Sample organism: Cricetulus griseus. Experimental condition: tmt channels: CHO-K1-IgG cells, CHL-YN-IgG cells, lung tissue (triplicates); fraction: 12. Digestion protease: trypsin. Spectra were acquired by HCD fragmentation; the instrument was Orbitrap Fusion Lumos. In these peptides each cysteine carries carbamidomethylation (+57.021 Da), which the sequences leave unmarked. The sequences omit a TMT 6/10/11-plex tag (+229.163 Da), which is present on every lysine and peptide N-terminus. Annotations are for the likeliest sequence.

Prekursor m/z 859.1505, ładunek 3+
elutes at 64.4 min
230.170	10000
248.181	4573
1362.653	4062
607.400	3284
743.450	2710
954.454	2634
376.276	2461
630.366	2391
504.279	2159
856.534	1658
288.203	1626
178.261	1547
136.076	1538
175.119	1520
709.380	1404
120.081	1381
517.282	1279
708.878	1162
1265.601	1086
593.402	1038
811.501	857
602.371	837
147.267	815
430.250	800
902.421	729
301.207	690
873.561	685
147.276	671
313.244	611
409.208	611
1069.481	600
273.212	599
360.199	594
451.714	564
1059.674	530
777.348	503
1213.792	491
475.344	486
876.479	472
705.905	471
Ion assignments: y1 +R at 175.119, y2 +L at 288.203, y4 +SE at 504.279, y8 at 954.454, y9 +D at 1069.481, y11 +PV at 1265.601, y12 +P at 1362.653, b1 +A at 301.207, b2 +E at 430.250, b3 +S at 517.282, b4 +L at 630.366, b5 +L at 743.450, b6 +L at 856.534, b7 +K at 1213.792, b7 2+ at 607.400, b11 2+ at 811.501, a1 at 273.212, a4 at 602.371, internal PPVD at 409.208, Imm-Y at 136.076, tag ion at 230.170
ID: AESLLLKPPVDAYTDSELR (confidence 99%)
Modified residues: only the fixed ones
Monoisotopic mass: 2574.4311 Da
Bond coverage: 13 of 18
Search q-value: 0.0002
Protein: WD repeat-containing protein 76 (Wdr76, A0A9J7G8W8)
Residues: 107-125
Measured neutral mass: 2574.430 Da
Residues whose order the peaks leave open: P9-V10, A12-D15, S16-E17